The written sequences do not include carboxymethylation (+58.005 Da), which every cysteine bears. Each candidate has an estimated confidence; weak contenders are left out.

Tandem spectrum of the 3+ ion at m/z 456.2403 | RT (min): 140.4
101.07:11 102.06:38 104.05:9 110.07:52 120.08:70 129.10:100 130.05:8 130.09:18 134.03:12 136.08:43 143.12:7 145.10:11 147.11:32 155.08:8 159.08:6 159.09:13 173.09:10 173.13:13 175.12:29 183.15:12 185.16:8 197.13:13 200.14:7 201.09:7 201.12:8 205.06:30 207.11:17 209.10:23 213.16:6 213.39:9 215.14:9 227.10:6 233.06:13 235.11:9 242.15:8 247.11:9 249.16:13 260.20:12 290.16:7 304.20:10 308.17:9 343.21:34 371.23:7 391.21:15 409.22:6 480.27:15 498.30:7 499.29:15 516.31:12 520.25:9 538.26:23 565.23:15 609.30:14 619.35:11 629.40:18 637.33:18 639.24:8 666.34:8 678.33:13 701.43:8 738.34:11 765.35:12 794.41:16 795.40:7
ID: KVACIGAWHPAR
Confidence in the match: fairly high
Other candidates: n/a
PTMs: only the fixed ones; Precursor mass error: +1.1 ppm; Bond coverage: 5 of 11; Neutral mass: 1365.699 Da; Residues whose order the peaks leave open: K1-I5, G6-A7, P10-A11
Fragment assignments: 175.12 (y1), 343.21 (y3), 480.27 (y4), 666.34 (y5), 794.41 (y7), 110.07 (imm H), 159.09 (imm W)

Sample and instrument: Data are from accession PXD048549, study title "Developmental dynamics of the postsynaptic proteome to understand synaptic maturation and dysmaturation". The study covers Callithrix jacchus and Mus musculus. Sample details: health: normal; time: adult; extract: postsynaptic density fraction. Digestion of the proteins employed trypsin. MS instrument: Q Exactive HF-X | fragmentation: HCD.